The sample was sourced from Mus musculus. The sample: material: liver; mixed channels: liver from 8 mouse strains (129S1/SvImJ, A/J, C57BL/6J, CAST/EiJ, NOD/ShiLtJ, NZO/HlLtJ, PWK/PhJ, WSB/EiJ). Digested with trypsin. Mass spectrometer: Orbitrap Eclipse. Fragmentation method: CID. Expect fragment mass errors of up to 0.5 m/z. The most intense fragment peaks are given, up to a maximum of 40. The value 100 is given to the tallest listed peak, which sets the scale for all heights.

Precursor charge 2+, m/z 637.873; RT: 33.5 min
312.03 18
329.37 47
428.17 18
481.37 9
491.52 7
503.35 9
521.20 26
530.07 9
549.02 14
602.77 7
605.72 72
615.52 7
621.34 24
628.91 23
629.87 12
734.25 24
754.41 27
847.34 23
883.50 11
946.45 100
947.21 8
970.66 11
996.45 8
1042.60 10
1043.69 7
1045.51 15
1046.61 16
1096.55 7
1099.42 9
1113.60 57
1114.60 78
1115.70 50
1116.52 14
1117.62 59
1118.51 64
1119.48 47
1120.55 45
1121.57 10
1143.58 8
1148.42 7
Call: [+304.2071]-SEGGVLVPGR, 99%
Chemical formula: C49[13C]7H96N14[15N]2O17 | Theoretical neutral mass: 1273.7315 Da | Explained intensity: 25% | Bonds covered: 5 of 9 | Measured neutral mass: 1273.731 Da
What each peak is: 428.17 [y4] | 754.41 [y8] | 883.50 [y9] | 521.20 [b2] | 734.25 [b5] | 847.34 [b6] | 946.45 [b7] | 628.91 [p-H2O²⁺]